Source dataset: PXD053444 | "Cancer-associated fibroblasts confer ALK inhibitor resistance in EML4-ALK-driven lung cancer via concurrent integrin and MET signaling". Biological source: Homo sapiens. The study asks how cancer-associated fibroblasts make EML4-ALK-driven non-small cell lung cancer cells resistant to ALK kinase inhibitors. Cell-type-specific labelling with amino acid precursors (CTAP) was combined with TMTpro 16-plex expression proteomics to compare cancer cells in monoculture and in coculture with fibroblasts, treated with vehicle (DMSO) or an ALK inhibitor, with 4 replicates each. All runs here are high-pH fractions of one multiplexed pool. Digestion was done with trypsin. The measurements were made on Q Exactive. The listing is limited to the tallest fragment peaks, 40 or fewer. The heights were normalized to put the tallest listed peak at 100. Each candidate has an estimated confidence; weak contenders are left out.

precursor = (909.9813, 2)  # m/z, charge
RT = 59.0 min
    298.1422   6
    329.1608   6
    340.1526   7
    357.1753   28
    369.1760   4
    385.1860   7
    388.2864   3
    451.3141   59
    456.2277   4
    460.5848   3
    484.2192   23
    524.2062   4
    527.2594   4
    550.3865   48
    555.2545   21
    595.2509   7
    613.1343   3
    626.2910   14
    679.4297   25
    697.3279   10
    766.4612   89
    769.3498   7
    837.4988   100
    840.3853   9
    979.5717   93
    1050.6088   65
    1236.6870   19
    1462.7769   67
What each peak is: y1 451.3141, y2 550.3865, y3 679.4297, y4 766.4612, y5 837.4988, y7 979.5717, y8 1050.6088, y9 1236.6870, y11 1462.7769, b3 357.1753, b6 769.3498, b7 840.3853, b3-NH3 340.1526, int. WAA 329.1608, int. PEWA 484.2192, int. PEWAA 555.2545, int. PEWAAA 626.2910
Interpretation: NLEPEWAAAASEVK[TMTpro]
Confidence in the match: 99%
Other possibilities: none found
Modified residues: a TMTpro tag on K14; Calculated mass: 1817.9484 Da; Precursor mass error: -0.2 ppm; Explained intensity: 93%; Protein: Protein disulfide-isomerase A6 (PDIA6, Q15084); Location: 195-208; Neutral mass: 1817.948 Da; Residues the ladder does not order: N1-E3, P4-E5